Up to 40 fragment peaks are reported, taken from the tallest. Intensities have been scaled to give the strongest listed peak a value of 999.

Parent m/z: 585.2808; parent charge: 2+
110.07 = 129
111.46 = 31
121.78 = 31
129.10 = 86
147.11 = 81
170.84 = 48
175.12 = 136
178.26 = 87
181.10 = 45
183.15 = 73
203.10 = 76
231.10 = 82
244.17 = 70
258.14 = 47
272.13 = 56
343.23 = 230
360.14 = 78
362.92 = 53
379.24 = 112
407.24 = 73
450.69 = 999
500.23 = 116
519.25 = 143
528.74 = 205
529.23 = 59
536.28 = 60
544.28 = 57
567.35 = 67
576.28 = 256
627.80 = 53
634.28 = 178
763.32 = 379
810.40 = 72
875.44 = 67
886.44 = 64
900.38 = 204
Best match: LGVHEDTQN[Deamidated]R - leaning, 65%; LGVHEDTQ[Deamidated]NR - doubtful, 30%
Neutral mass: 1168.547 Da
Ion assignments under the best match: 110.07 = imm(H); 175.12 = y(1); 272.13 = y(2)-H2O; 407.24 = b(4); 450.69 = y(7)++; 500.23 = y(8)++; 519.25 = y(4); 528.74 = y(9)++; 536.28 = b(5); 576.28 = precursor-H2O++; 634.28 = y(5); 763.32 = y(6); 900.38 = y(7)

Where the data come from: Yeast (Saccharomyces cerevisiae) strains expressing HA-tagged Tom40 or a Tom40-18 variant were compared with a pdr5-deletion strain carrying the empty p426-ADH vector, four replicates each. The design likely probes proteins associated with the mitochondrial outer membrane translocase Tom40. Experimental condition: organism: Saccharomyces cerevisiae. The digesting enzyme was trypsin. Which fragmentation method? HCD.